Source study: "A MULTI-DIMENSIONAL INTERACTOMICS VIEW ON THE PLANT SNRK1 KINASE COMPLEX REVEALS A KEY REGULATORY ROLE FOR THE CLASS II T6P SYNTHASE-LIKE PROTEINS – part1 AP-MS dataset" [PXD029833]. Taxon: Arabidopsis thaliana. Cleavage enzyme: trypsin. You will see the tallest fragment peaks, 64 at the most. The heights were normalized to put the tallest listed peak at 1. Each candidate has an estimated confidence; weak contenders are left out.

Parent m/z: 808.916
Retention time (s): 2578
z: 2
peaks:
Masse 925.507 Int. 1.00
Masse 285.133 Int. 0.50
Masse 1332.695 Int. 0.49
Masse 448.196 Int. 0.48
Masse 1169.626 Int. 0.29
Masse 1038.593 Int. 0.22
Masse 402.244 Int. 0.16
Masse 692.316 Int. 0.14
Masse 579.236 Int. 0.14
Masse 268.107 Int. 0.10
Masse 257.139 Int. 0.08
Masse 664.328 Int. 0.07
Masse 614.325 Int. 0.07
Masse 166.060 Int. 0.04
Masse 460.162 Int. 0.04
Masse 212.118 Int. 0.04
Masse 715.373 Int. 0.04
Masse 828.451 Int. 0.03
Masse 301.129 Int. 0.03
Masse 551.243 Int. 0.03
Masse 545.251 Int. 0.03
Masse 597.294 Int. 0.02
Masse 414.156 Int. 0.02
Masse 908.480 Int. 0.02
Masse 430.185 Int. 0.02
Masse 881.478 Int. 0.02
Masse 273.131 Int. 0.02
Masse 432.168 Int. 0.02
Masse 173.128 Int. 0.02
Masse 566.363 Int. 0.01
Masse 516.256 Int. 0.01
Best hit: FHYMLPLTPDLGGR
Confidence in the match: firm
Calculated monoisotopic mass: 1615.8181 Da
Matched intensity: 92%
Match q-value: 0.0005
Organism: Arabidopsis thaliana
Matched peaks: 925.507 -> y9, 285.133 -> b2, 1332.695 -> y12, 448.196 -> b3, 1169.626 -> y11, 1038.593 -> y10, 402.244 -> y4, 692.316 -> b5, 579.236 -> b4, 257.139 -> a2, 664.328 -> a5, 614.325 -> y6, 715.373 -> y7, 828.451 -> y8, 301.129 -> HY internal, 551.243 -> a4, 545.251 -> HYML internal, 597.294 -> y6-NH3, 908.480 -> y9-NH3, 430.185 -> b3-H2O, 432.168 -> HYM internal